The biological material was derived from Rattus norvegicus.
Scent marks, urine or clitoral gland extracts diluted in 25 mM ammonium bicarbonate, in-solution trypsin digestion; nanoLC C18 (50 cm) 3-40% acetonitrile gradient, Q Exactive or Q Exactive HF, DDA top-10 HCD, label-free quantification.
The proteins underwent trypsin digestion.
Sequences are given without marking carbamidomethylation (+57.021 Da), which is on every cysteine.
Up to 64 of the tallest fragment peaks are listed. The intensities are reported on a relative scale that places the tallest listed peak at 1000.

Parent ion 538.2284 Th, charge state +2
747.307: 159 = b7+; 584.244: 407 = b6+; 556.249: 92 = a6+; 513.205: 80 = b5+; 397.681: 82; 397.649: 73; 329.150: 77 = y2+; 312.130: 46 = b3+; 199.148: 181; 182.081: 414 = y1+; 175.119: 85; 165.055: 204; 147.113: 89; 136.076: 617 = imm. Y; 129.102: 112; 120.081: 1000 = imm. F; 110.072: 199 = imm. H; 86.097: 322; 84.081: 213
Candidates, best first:
#1 SSHSNAYFY - 99%
Modified residues: none
Monoisotopic mass: 1074.4407 Da
Precursor mass error: +1.5 ppm
Share of listed intensity explained: 69%
Backbone bonds with an ion: 5 of 8
Organism: Rattus norvegicus
Stretches of unproven order: S1-H3, S4-N5